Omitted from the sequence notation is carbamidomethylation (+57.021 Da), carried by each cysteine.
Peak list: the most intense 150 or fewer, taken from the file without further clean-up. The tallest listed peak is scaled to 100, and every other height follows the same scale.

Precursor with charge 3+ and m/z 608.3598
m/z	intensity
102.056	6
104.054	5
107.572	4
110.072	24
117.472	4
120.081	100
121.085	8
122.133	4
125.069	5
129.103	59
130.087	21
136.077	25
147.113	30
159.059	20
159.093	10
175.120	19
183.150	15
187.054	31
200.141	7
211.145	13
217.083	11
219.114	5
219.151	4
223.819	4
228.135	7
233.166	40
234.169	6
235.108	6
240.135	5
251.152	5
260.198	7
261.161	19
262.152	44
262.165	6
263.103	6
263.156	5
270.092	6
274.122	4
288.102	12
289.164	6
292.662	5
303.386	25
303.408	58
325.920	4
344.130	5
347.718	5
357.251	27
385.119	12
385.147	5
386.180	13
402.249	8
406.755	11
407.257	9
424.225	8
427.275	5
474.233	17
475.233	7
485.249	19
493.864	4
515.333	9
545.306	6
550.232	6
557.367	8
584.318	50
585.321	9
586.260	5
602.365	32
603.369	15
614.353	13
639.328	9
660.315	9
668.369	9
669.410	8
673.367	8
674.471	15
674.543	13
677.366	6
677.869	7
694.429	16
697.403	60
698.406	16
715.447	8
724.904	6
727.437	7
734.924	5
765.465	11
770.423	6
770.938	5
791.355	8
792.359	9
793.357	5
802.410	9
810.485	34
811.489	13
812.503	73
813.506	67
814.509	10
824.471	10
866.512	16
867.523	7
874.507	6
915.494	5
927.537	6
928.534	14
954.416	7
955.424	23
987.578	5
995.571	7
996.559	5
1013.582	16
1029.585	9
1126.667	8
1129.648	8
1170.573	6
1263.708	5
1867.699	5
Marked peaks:
ion	m/z
y1 +K	147.113
y2 +L	260.198
y3 +P	357.251
y5 +SL	557.367
y6 +H	694.429
y6²⁺	347.718
y7 +A	765.465
y8 +T	866.512
y9 +F	1013.582
y10 +L	1126.667
b3 +RND	386.180
b4 +V	485.249
b5 +V	584.318
b5²⁺	292.662
b6 +I	697.403
b7 +L	810.485
b10 +FTA	1129.648
b12²⁺ +HS	677.366
y1-H2O	129.103
y1-NH3	130.087
y9-H2O	995.571
y9-NH3	996.559
b12-H2O²⁺	668.369
b13-H2O²⁺	724.904
a6	669.410
imm(H)	110.072
imm(F)	120.081
imm(F) 13C	121.085
b5 13C	585.321
b12²⁺ 13C	677.869
b6 13C	698.406
b7 13C	811.489
Suggested sequence: RNDVVILFTAHSLPLK
Estimated probability: 99%
Molecular formula: C84H139N23O22
Calculated mass: 1822.0465 Da
Error: +6.1 ppm
Intensity explained: 38%
Protein's organism: Drosophila melanogaster

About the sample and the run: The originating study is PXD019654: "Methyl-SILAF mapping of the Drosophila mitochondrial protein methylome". Taxon: Drosophila melanogaster. The protein sample was treated with trypsin for digestion. For these spectra the fragmentation method was HCD.